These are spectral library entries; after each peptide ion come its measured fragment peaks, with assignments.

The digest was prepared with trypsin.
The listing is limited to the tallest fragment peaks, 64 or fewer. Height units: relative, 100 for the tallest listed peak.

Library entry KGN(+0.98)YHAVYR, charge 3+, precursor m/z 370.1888
102.052  4
110.071  82 Imm-H
116.068  3
120.080  11
127.080  7
129.100  31
136.075  31 Imm-Y
138.065  1
141.084  2
143.103  9
153.102  2
158.092  4 y1-NH3
173.075  6
175.119  24 y1
187.121  3
195.099  3
199.108  2
206.092  2
209.103  4 int(HA)
212.139  2
223.162  5
226.120  2
237.092  2
244.163  2
251.107  6
255.145  2
268.979  4
273.134  4
281.050  3
285.014  83
293.218  8
299.062  5
303.176  2
308.125  5
328.146  3 b6-NH3++
338.180  12 y2
355.070  100
368.206  4
385.255  5
431.238  3
437.252  27 y3
445.183  4
447.187  9 b4-NH3
462.221  9 y7++
464.212  6 b4
465.225  4
466.209  8
474.232  14
508.288  70 y4
511.255  11
517.267  3
556.252  6
571.286  7
584.247  8 b5-NH3
601.267  10 b5
628.297  13
628.304  15
643.314  34
645.347  68 y5
808.408  4
808.411  17 y6
962.448  6
980.461  25 y8
1091.519  13
Conf.: secure

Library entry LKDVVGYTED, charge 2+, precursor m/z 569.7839
102.056  22 Imm-E
110.071  80
116.058  5
120.081  29
129.101  100
134.045  19 y1
136.075  30 Imm-Y
147.108  19
156.125  9
159.091  12
171.110  9
174.158  18
183.133  7
187.091  6
193.097  7
201.126  7
201.145  9
203.102  11
213.087  7
215.123  7
221.093  4
227.079  7
231.099  27
242.187  12 b2
245.079  39 y2-H2O
249.110  9
251.067  4
253.167  4
255.147  5
261.158  9
263.087  6 y2
272.148  7
285.103  4
294.180  7
304.131  5
310.172  19
314.170  6
322.139  6
343.197  4
346.124  6 y3-H2O
357.215  5 b3
364.137  8 y3
371.193  15
397.208  4
432.245  30
441.243  9
446.245  27
456.259  14
470.261  7
472.276  5
542.314  6
551.310  12
555.355  7 b5
662.348  5
726.425  29
754.421  59
775.442  10 b7
858.476  9 b8-H2O
891.481  25
1010.523  10
1025.519  10
1038.562  9
1057.625  11
1119.593  7
Conf.: secure